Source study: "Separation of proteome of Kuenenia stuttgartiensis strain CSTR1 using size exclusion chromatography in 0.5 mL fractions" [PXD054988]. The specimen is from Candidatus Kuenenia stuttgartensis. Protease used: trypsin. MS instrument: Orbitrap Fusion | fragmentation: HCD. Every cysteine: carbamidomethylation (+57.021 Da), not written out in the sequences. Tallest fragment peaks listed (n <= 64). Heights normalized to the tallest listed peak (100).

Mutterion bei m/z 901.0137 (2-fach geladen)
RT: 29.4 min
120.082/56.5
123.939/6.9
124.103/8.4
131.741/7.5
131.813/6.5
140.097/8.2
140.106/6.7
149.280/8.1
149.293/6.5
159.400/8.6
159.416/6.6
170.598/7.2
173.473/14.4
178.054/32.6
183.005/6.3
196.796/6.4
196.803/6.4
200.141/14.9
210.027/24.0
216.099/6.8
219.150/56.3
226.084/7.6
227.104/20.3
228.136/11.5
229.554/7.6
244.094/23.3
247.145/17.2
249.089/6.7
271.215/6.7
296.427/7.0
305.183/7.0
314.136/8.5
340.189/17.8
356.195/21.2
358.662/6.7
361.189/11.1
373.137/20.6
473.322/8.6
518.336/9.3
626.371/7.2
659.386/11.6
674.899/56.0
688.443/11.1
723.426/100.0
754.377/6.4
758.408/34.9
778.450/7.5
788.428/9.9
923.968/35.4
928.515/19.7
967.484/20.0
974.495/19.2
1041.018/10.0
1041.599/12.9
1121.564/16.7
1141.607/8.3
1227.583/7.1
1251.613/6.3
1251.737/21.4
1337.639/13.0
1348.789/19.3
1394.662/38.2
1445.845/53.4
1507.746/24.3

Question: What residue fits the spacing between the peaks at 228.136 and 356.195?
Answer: The interval measures 128.059 and matches glutamine (Q), residue mass 128.059.

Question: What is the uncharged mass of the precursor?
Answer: Mass (neutral) 1800.013 Da, computed as (m/z − 1.00728) × 2.

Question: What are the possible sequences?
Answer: NLQPPPIIGIPENITGK, probability 99%

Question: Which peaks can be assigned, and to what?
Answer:
200.141: a2
228.136: b2
305.183: y3
340.189: internal IPE
356.195: b3
518.336: internal PPPII
626.371: y12++
674.899: y13++
723.426: y14++
758.408: y7
778.450: y15-H2O++
928.515: y9
1041.599: y10
1251.737: y12
1348.789: y13
1445.845: y14
Likely interfering peptide: FVNEEFSPEILGSEFGEEGEGLRK, 3+, precursor 900.43. Ions: b2 247.145, b3 361.189, y4 473.322, y6 659.386, y7 788.428, y9 974.495, y10 1121.564, y12 1337.639, y13 1394.662, y14 1507.746